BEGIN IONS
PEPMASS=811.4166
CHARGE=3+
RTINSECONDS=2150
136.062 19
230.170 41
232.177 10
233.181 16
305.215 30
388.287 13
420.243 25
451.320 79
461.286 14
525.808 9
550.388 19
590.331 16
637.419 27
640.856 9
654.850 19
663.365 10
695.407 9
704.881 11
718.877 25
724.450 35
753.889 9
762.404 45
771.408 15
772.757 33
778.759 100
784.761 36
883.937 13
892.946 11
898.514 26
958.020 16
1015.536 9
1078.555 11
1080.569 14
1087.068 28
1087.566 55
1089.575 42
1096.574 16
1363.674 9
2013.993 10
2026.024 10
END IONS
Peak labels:
* 451.320 = y1 +K(tmtpro)
* 550.388 = y2 +V
* 637.419 = y3 +S
* 724.450 = y4 +S
* 898.514 = y6 +SS
* 420.243 = b1 +(tmtpro)-D
* 958.020 = y12-H3PO4^2+
* 461.286 = b3-H3PO4^2+
* 525.808 = b4-H3PO4^2+
* 590.331 = b5-H3PO4^2+
* 654.850 = b6-H3PO4^2+
* 718.877 = b7-H3PO4^2+
* 892.946 = b11-H3PO4^2+
* 778.759 = parent-H3PO4^3+
* 305.215 = intact tag
Sequence: (tmtpro)-DK(tmtpro)S(ph)EEEQSSSSVK(tmtpro)
Probability: 99%
PTMs: a TMTpro tag on the N-terminus, a TMTpro tag on K2, phosphorylation on S3 and a TMTpro tag on K13
Chemical formula: C80[13C]21H170N19[15N]6O40P
Theoretical neutral mass: 2431.2301 Da
Explained intensity: 48%
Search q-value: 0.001
Taxon: Homo sapiens
Order not fixed by the main ion series: K2-Q7

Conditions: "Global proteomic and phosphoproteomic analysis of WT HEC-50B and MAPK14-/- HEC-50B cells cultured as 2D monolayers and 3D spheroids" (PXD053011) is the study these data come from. Material from Homo sapiens was analysed. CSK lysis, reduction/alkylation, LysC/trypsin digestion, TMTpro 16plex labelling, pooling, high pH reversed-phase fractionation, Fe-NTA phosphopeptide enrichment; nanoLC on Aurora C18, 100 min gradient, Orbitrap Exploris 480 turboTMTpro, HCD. Sample details: strain: HEC-50B; material: cells; time: 12 days culture; extract: phosphopeptides (Fe-NTA enrichment); mixed conditions: wild type and MAPK14 knockout, 2D monolayer and 3D spheroid; fraction: 2. Protein cleavage by trypsin. Measured on Orbitrap Exploris 480 (HCD).